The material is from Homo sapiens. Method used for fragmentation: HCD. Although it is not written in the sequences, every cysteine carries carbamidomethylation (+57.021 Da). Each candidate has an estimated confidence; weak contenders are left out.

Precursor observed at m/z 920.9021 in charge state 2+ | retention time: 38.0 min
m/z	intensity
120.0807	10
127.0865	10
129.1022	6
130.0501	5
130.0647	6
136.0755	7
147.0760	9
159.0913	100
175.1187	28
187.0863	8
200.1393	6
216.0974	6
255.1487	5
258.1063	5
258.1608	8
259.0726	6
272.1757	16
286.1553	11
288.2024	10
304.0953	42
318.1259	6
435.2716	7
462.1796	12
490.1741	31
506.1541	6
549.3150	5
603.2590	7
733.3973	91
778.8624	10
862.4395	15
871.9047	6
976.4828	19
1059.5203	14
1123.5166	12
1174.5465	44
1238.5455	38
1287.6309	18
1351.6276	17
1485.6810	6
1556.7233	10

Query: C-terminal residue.
Arginine, i.e. R.

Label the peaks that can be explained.
175.1187 [y1], 288.2024 [y2], 435.2716 [y3], 549.3150 [y4], 733.3973 [y6], 862.4395 [y7], 976.4828 [y8], 1123.5166 [y9], 1238.5455 [y10], 1351.6276 [y11], 304.0953 [b3], 490.1741 [b4], 603.2590 [b5], 1059.5203 [y9-CH4SO], 1174.5465 [y10-CH4SO], 1287.6309 [y11-CH4SO], 462.1796 [a4], 318.1259 [internal MW], 506.1541 [internal DM[Oxidation]NE], 120.0807 [Imm-F], 159.0913 [Imm-W]

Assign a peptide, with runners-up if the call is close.
DGMWIDM[Oxidation]NEPSNFIR
Conf.: 99%